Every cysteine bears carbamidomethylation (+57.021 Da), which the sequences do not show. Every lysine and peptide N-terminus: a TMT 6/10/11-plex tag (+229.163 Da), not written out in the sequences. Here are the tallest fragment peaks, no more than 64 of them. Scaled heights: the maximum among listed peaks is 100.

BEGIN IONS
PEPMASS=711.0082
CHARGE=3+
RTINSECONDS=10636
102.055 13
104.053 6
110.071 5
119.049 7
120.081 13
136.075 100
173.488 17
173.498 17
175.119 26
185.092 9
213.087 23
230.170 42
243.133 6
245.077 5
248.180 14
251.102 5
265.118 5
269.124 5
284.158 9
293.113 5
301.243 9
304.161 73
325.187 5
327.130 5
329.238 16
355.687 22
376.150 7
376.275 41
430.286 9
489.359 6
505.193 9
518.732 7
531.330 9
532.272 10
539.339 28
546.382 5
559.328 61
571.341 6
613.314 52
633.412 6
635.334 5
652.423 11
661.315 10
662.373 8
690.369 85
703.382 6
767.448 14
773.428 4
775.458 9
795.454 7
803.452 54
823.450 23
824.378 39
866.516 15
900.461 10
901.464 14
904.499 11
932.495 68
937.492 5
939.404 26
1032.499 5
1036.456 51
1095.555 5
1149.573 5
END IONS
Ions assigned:
175.119,y1
304.161,y2
532.272,y4
661.315,y5
824.378,y6
939.404,y7
1036.456,y8
518.732,y8^2
329.238,b1
430.286,b2
559.328,b3
690.369,b4
803.452,b5
932.495,b6
1095.555,b7
301.243,a1
531.330,a3
662.373,a4
775.458,a5
904.499,a6
185.092,internal PD-CO
213.087,internal PD
243.133,internal LE
245.077,internal DE
265.118,internal EY-CO
293.113,internal EY
376.150,internal YPD
505.193,internal EYPD
102.055,immonium E
104.053,immonium M
136.075,immonium Y
230.170,tag ion
Best hit: VTEMLEYPDYELDER
Est. probability: 99%
Modified residues: only the fixed ones | Calculated mass: 2130.0030 Da | Precursor mass error: -0.1 ppm | Share of listed intensity explained: 67% | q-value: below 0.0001 | Residues whose order the peaks leave open: L12-D13

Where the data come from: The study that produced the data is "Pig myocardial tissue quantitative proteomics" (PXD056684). Organism: Sus scrofa domesticus. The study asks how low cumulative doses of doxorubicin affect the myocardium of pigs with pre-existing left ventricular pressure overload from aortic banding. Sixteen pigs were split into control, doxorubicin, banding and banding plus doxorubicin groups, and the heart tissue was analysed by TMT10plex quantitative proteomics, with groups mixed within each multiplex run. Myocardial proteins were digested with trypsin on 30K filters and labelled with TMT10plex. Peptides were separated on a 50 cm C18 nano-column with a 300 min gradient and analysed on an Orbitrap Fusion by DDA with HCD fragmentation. Recorded for this sample: strain: Large White; material: myocardial tissue. Digestion of the proteins employed trypsin. The measurements used Orbitrap Fusion as the mass spectrometer and HCD for fragmentation.